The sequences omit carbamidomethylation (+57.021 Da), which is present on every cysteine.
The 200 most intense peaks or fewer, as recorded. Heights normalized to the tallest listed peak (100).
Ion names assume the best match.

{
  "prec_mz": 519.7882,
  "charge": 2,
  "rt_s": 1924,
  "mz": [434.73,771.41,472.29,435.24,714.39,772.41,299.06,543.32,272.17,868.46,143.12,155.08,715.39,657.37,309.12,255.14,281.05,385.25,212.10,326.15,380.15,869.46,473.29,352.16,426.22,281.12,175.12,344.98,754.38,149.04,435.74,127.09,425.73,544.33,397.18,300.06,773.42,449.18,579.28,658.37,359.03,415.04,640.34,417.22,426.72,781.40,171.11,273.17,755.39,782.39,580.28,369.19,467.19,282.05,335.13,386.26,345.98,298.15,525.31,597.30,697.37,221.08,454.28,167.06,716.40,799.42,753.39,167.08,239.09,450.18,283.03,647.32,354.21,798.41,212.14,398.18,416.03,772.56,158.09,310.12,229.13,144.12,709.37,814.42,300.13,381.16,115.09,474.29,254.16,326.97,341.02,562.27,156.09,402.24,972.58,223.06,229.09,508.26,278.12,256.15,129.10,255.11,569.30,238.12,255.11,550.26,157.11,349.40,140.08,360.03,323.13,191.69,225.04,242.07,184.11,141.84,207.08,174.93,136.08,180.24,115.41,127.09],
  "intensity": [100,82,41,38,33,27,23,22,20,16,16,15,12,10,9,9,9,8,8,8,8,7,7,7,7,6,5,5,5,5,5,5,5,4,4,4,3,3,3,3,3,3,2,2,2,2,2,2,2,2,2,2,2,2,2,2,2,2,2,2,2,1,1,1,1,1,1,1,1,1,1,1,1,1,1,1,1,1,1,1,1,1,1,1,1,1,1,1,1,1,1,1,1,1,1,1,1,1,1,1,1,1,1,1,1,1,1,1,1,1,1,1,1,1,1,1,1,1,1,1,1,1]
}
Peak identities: 175.12 y1; 272.17 y2; 385.25 y3; 472.29 y4; 543.32 y5; 657.37 y6; 714.39 y7; 771.41 y8; 868.46 y9; 434.73 y9 2+; 171.11 b2; 157.11 y1-H2O; 158.09 y1-NH3; 254.16 y2-H2O; 255.14 y2-NH3; 454.28 y4-H2O; 525.31 y5-H2O; 640.34 y6-NH3; 697.37 y7-NH3; 754.38 y8-NH3; 425.73 y9-H2O 2+; 426.22 y9-NH3 2+; 550.26 b7-NH3; 143.12 a2; 127.09 int(PG-CO); 155.08 int(PG); 212.10 int(PGG); 229.09 int(GGN); 300.13 int(GGNA); 326.15 int(PGGN); 397.18 int(PGGNA); 144.12 a2 13C; 156.09 int(PG) 13C; 256.15 y2-NH3 13C; 273.17 y2 13C; 386.26 y3 13C; 398.18 int(PGGNA) 13C; 426.72 y9-NH3 2+ 13C; 435.24 y9 2+ 13C; 435.74 y9 2+ 13C2; 473.29 y4 13C; 474.29 y4 13C2; 544.33 y5 13C; 658.37 y6 13C; 715.39 y7 13C; 755.39 y8-NH3 13C; 772.41 y8 13C; 773.42 y8 13C2; 869.46 y9 13C
Peptide candidates:
- GLPGGNASLPR | 0.99
Modified residues: none
Calculated monoisotopic mass: 1037.5618 Da
Error: +0.1 ppm
Matched intensity: 80%
Species: Homo sapiens
Measured neutral mass: 1037.562 Da

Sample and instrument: The sample was obtained from Homo sapiens. Cleavage enzyme: trypsin. Fragmentation type: HCD.